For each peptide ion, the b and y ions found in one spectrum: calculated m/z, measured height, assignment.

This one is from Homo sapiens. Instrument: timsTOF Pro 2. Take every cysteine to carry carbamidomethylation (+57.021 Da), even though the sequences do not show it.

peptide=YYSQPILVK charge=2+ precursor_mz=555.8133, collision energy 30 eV
> Masse 246.181 Int. 40 [y_2]
> Masse 327.134 Int. 37 [b_2]
> Masse 414.166 Int. 49 [b_3]
> Masse 542.225 Int. 44 [b_4]
> Masse 569.402 Int. 60 [y_5]
> Masse 639.277 Int. 26 [b_5]
> Masse 697.461 Int. 70 [y_6]
> Masse 784.493 Int. 100 [y_7]
> Masse 947.556 Int. 71 [y_8]

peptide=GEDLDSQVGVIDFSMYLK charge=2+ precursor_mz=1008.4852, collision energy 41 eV
> Masse 260.197 Int. 62 [y_2]
> Masse 302.098 Int. 47 [b_3]
> Masse 423.260 Int. 34 [y_3]
> Masse 530.209 Int. 49 [b_5]
> Masse 554.301 Int. 19 [y_4]
> Masse 617.241 Int. 64 [b_6]
> Masse 641.333 Int. 16 [y_5]
> Masse 745.300 Int. 49 [b_7]
> Masse 788.401 Int. 30 [y_6]
> Masse 844.368 Int. 100 [b_8]
> Masse 901.390 Int. 35 [b_9]
> Masse 903.428 Int. 48 [y_7]
> Masse 1000.458 Int. 16 [b_10]
> Masse 1016.512 Int. 38 [y_8]
> Masse 1113.542 Int. 25 [b_11]
> Masse 1115.581 Int. 35 [y_9]
> Masse 1172.602 Int. 37 [y_10]
> Masse 1228.569 Int. 19 [b_12]
> Masse 1271.670 Int. 36 [y_11]
> Masse 1375.638 Int. 41 [b_13]
> Masse 1399.729 Int. 7 [y_12]
> Masse 1486.761 Int. 39 [y_13]
> Masse 1601.788 Int. 8 [y_14]

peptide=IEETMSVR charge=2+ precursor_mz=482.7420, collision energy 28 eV
> Masse 243.134 Int. 19 [b_2]
> Masse 361.219 Int. 21 [y_3]
> Masse 372.177 Int. 9 [b_3]
> Masse 492.260 Int. 19 [y_4]
> Masse 593.308 Int. 38 [y_5]
> Masse 722.350 Int. 100 [y_6]
> Masse 851.393 Int. 64 [y_7]

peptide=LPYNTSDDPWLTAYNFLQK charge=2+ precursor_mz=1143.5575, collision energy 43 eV
> Masse 488.250 Int. 100 [b_4]
> Masse 535.324 Int. 24 [y_4]
> Masse 649.367 Int. 26 [y_5]
> Masse 791.357 Int. 100 [b_7]
> Masse 883.467 Int. 54 [y_7]
> Masse 906.384 Int. 44 [b_8]
> Masse 1003.437 Int. 43 [b_9]
> Masse 1189.516 Int. 27 [b_10]
> Masse 1302.600 Int. 27 [b_11]